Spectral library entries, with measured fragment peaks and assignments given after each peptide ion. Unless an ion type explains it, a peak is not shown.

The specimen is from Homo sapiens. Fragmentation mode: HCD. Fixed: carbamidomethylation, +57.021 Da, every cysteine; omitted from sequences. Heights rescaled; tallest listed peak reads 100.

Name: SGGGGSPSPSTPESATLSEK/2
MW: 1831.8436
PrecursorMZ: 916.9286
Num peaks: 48
129.1020 3 y1-H2O
130.0858 3 y1-NH3
145.0602 3 b2
147.1118 10 y1
157.0968 8 internal SP-CO
167.0809 4 internal SP-H2O
185.0914 11 internal SP
202.0821 7 b3
259.1019 3 b4
268.1282 4 internal PST-H2O
276.1537 3 y2
286.1380 3 internal PST
298.1147 7 b5-H2O
316.1235 11 b5
363.1857 18 y3
375.1622 3 a6
385.1445 32 b6-H2O
403.1562 26 b6
476.2717 6 y4
482.1957 3 b7-H2O
500.2062 4 b7
569.2295 21 b8-H2O
577.3151 13 y5
587.2403 25 b8
614.8079 3 y12-H2O 2+
623.8092 39 y12 2+
648.3565 2 y6
667.3223 8 y13 2+
706.8416 4 y14-H2O 2+
715.8524 47 y14 2+
735.3818 11 y7
753.3139 3 b10-H2O
759.3648 13 y15 2+
771.3323 4 b10
844.8982 4 y18 2+
854.3590 13 b11-H2O
864.4200 4 y8
872.3716 11 b11
907.9186 17 precursor-H2O 2+
943.4642 6 y9-H2O
961.4804 67 y9
1062.5247 17 y10
1149.5516 8 y11
1228.5869 3 y12-H2O
1246.6112 92 y12
1333.6443 17 y13
1412.6945 3 y14-H2O
1430.6971 100 y14
Confidence: secure

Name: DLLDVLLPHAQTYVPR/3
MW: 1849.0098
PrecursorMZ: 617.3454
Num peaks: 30
110.0720 8 imm(H)
175.1196 3 y1
185.1653 3 internal VL-CO
187.1081 10 internal DV-CO
201.1237 100 a2
209.1030 4 internal HA
213.1603 4 internal VL
215.1024 16 internal DV
229.1185 51 b2
235.1190 25 internal PH
255.1456 3 y2-NH3
272.1718 11 y2
328.1874 22 internal LDV
342.2024 7 b3
441.2740 3 internal LLDV
457.2297 8 b4
486.2588 22 y8 2+
525.7754 7 y9-H2O 2+
534.3051 2 y4
534.7834 41 y9 2+
591.3256 7 y10 2+
635.3519 12 y5
647.8665 2 y11 2+
697.4057 2 y12 2+
754.9211 3 y13 2+
755.4177 3 y13 2+ isotope
763.4135 14 y6
834.4505 34 y7
971.5146 7 y8
1068.5596 53 y9
Confidence: secure